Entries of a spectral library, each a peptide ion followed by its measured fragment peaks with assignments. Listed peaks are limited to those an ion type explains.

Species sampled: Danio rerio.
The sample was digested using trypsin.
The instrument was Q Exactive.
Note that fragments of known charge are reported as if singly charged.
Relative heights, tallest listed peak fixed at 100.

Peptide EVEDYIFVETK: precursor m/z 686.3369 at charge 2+
(102.055,29) [a1] | (120.081,23) [immonium F] |
(129.102,21) [y1-H2O] | (130.086,11) [y1-NH3] |
(136.076,35) [immonium Y] | (147.113,20) [y1] |
(201.123,100) [a2] | (211.108,24) [b2-H2O] |
(219.148,7) [int FV-CO] | (227.066,6) [int ED-H2O] |
(229.118,23) [b2] | (230.150,4) [y2-H2O] |
(233.164,6) [int IF-CO] | (245.076,18) [int ED] |
(247.145,6) [int FV] | (248.161,29) [y2] |
(261.159,7) [int IF] | (340.150,8) [b3-H2O] |
(359.193,17) [y3-H2O] | (377.203,18) [y3] |
(392.181,5) [int DYI] | (408.141,8) [int EDY] |
(455.176,23) [b4-H2O] | (476.272,17) [y4] |
(618.242,5) [b5-H2O] | (623.340,51) [y5] |
(736.423,24) [y6] | (899.486,17) [y7] |
(1014.511,15) [y8] | (1125.539,5) [y9-H2O] |
(1143.553,23) [y9]
Chance of being right: 0.99